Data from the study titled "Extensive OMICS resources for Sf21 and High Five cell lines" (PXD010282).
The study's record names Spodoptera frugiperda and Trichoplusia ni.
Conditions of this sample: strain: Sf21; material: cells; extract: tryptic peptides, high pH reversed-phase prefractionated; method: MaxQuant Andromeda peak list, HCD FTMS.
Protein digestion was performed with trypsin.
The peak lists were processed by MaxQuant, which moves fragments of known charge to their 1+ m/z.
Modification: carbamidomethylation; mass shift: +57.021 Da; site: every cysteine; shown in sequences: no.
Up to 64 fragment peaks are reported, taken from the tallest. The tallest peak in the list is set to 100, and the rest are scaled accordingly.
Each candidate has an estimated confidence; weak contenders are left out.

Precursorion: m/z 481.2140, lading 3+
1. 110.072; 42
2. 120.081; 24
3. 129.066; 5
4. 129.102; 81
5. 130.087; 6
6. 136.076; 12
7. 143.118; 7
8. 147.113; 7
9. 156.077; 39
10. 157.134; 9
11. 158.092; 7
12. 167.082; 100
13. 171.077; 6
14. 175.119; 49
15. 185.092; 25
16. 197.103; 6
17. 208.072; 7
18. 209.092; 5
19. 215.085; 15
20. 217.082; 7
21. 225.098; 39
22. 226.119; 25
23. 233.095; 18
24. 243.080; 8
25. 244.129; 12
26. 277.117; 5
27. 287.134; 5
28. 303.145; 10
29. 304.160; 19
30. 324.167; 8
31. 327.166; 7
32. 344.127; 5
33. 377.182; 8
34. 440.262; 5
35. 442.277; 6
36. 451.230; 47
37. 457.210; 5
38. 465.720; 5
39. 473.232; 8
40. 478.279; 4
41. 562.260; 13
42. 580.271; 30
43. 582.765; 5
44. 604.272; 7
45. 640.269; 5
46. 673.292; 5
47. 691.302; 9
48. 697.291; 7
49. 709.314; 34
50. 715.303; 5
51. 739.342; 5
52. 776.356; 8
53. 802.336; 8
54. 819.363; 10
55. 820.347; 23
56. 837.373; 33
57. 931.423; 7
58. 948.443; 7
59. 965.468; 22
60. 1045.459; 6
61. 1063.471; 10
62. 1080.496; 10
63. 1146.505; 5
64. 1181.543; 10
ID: EMTDKQEEFER
Confidence: confident, 99%
Modifications: none | Theoretical neutral mass: 1440.6191 Da | Precursor mass error: +0.7 ppm | Intensity explained: 46% | Cleavages seen: 9 of 10 | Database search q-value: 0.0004 | Residues the ladder does not order: E1-M2
Matched peaks: 175.12 (y1); 304.16 (y2); 451.23 (y3); 226.12 (y3^2+); 580.27 (y4); 709.31 (y5); 837.37 (y6); 965.47 (y7); 1080.50 (y8); 1181.54 (y9); 158.09 (y1-NH3); 287.13 (y2-NH3); 562.26 (y4-H2O); 691.30 (y5-H2O); 819.36 (y6-H2O); 820.35 (y6-NH3); 948.44 (y7-NH3); 1063.47 (y8-NH3); 582.77 (y9-NH3^2+); 243.08 (b2-H2O); 344.13 (b3-H2O); 715.30 (b6-H2O); 233.10 (a2); 217.08 (int. TD); 244.13 (int. DK); 277.12 (int. EF); 473.23 (int. TDKQ); 120.08 (immonium F)